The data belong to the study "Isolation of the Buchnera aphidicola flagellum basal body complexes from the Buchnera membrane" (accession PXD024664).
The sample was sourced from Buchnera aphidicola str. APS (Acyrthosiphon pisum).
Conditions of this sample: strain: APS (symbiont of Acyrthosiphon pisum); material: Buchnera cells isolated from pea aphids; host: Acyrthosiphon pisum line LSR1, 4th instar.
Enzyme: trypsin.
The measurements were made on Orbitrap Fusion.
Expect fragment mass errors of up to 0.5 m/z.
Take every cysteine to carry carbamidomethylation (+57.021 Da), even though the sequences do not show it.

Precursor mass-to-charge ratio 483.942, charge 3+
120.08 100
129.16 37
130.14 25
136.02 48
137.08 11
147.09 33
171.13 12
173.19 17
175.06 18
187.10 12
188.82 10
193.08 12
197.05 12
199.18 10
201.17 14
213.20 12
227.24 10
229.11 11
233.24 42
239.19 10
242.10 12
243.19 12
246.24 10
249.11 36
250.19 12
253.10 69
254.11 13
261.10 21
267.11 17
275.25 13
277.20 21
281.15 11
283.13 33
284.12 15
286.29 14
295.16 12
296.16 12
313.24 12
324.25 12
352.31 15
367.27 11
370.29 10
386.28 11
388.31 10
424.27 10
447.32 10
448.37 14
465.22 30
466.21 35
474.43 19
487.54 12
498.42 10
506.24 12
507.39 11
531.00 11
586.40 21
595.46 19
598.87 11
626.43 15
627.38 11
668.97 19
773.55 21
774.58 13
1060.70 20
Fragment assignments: 147.09 -> y(1); 275.25 -> y(2); 388.31 -> y(3); 626.43 -> y(5); 773.55 -> y(6); 487.54 -> y(8) 2+; 1060.70 -> y(9); 531.00 -> y(9) 2+; 595.46 -> y(10) 2+; 668.97 -> y(11) 2+; 261.10 -> b(2); 129.16 -> y(1)-H2O; 370.29 -> y(3)-H2O; 233.24 -> a(2); 120.08 -> Imm-F; 774.58 -> y(6) 13C
Top hit: IFESSLFTHIKK
ID confidence: 0.99
Other candidates: none
Calculated mass: 1448.8028 Da
Backbone bonds with an ion: 9 of 11
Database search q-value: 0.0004
From protein: DNA-directed RNA polymerase subunit beta (rpoB, P57146)
Location: 966-977
Neutral mass: 1448.804 Da